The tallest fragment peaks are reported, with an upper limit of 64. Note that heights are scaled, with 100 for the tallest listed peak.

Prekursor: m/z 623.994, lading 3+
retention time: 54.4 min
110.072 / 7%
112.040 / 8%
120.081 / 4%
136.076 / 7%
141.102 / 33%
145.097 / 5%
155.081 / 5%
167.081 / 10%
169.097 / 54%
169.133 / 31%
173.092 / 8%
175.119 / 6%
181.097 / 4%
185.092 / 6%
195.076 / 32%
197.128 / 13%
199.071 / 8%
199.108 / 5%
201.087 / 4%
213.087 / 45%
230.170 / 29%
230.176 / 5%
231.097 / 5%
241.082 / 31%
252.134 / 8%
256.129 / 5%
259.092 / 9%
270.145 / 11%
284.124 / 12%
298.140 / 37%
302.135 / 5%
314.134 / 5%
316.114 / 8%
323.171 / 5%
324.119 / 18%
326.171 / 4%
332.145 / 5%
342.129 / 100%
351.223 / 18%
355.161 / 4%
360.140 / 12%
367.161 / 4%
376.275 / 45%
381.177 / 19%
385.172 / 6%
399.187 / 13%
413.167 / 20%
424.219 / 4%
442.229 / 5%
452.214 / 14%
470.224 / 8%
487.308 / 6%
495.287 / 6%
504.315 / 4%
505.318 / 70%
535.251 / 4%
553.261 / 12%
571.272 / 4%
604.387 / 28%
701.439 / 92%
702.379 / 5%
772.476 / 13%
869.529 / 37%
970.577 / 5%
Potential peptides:
  [+42.0106]-SETAPAETATPAPVEK[+229.1629] | 99%
Modifications: acetylation on the N-terminus and a TMT 6/10/11-plex tag on K16; Explained intensity: 75%; Backbone bonds with an ion: 9 of 15; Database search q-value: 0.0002; Protein's organism: Homo sapiens; Measured neutral mass: 1868.960 Da
Fragment assignments:
110.072 / 7% "n/a"
112.040 / 8% "n/a"
120.081 / 4% "n/a"
136.076 / 7% "n/a"
141.102 / 33% "AP-CO internal"
145.097 / 5% "TA-CO internal"
155.081 / 5% "TA-H2O internal"
167.081 / 10% "n/a"
169.097 / 54% "AP internal"
169.133 / 31% "PV-CO internal"
173.092 / 8% "TA internal"
175.119 / 6% "n/a"
181.097 / 4% "TP-H2O internal"
185.092 / 6% "n/a"
195.076 / 32% "n/a"
197.128 / 13% "PV internal"
199.071 / 8% "n/a"
199.108 / 5% "TP internal"
201.087 / 4% "AE internal"
213.087 / 45% "n/a"
230.170 / 29% "cleaved tag"
230.176 / 5% "n/a"
231.097 / 5% "a2"
241.082 / 31% "b2-H2O"
252.134 / 8% "TAP-H2O internal"
256.129 / 5% "n/a"
259.092 / 9% "b2"
270.145 / 11% "TAP internal"
284.124 / 12% "ETA-H2O internal"
298.140 / 37% "PAE internal"
302.135 / 5% "ETA internal"
314.134 / 5% "n/a"
316.114 / 8% "n/a"
323.171 / 5% "n/a"
324.119 / 18% "n/a"
326.171 / 4% "PVE internal"
332.145 / 5% "a3"
342.129 / 100% "b3-H2O"
351.223 / 18% "y4++"
355.161 / 4% "n/a"
360.140 / 12% "b3"
367.161 / 4% "n/a"
376.275 / 45% "y1"
381.177 / 19% "n/a"
385.172 / 6% "n/a"
399.187 / 13% "ETAP internal"
413.167 / 20% "b4-H2O"
424.219 / 4% "n/a"
442.229 / 5% "n/a"
452.214 / 14% "n/a"
470.224 / 8% "PAETA internal"
487.308 / 6% "y2-H2O"
495.287 / 6% "n/a"
504.315 / 4% "n/a"
505.318 / 70% "y2"
535.251 / 4% "n/a"
553.261 / 12% "n/a"
571.272 / 4% "PAETAT internal"
604.387 / 28% "y3"
701.439 / 92% "y4"
702.379 / 5% "n/a"
772.476 / 13% "y5"
869.529 / 37% "y6"
970.577 / 5% "y7"

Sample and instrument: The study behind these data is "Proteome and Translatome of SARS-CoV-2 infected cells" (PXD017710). Derived from Homo sapiens. The sample: run type: fraction series; material: cells; fraction: 2. enzyme=trypsin. How were the spectra acquired? On Q Exactive HF, using HCD.